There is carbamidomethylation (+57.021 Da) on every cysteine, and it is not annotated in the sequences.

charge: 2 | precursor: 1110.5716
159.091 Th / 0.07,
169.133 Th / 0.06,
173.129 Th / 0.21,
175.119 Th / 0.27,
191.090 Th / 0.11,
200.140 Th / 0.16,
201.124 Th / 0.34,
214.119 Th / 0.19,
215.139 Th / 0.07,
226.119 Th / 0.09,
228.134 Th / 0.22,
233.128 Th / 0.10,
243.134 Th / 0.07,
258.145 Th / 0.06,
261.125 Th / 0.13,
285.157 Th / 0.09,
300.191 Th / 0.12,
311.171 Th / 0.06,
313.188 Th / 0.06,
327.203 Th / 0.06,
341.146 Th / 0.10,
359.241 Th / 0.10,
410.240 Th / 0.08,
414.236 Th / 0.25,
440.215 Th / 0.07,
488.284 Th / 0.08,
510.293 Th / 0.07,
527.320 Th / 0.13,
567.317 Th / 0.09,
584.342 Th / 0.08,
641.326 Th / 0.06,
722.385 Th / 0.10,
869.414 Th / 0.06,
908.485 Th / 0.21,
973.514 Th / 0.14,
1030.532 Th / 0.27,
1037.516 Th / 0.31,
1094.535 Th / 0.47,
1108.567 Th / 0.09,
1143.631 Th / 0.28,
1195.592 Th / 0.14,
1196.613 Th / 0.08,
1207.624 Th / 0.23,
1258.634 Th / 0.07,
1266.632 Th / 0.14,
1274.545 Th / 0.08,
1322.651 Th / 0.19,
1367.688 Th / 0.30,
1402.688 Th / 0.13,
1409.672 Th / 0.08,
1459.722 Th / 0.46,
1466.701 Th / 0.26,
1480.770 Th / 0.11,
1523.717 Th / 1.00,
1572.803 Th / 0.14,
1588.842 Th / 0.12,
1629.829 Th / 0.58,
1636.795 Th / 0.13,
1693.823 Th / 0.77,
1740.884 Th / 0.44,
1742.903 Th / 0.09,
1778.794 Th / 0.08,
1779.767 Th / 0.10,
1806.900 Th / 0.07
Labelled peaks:
m/z 173.13: a2
m/z 175.12: y1
m/z 200.14: int(NI-CO)
m/z 201.12: b2
m/z 214.12: int(VN)
m/z 226.12: int(GPA)
m/z 228.13: int(NI)
m/z 285.16: int(NIG)
m/z 300.19: b3
m/z 313.19: int(VVN)
m/z 327.20: int(VNI)
m/z 359.24: y3
m/z 414.24: b4
m/z 488.28: y4
m/z 510.29: b5-NH3
m/z 527.32: b5
m/z 567.32: b6-NH3
m/z 584.34: b6
m/z 722.39: y6
m/z 869.41: y7
m/z 973.51: y9-CH4SO
m/z 1030.53: y10-CH4SO
m/z 1037.52: y9
m/z 1094.54: y10
m/z 1207.62: y11
m/z 1322.65: y12
m/z 1409.67: y13
m/z 1459.72: y15-CH4SO
m/z 1466.70: y14
m/z 1523.72: y15
m/z 1572.80: y16-CH4SO
m/z 1629.83: y17-CH4SO
m/z 1636.80: y16
m/z 1693.82: y17
m/z 1742.90: y18-CH4SO
m/z 1806.90: y18
Putative IDs:
* TVVNIGIGGSDLGPAM[Oxidation]AYEALR | 0.99
Calculated mass: 2219.1256 Da
Share of listed intensity explained: 70%
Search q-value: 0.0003
Observed mass: 2219.129 Da
Residues whose order the peaks leave open: T1-V2, P14-A15, A17-Y18, A20-L21

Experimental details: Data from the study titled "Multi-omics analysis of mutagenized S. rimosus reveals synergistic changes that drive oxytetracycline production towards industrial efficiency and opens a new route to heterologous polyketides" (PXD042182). Organism: Streptomyces rimosus subsp. rimosus. Digestion enzyme: trypsin. MS instrument: Q Exactive HF. Fragments with a clear isotope pattern were recalculated as singly charged ions.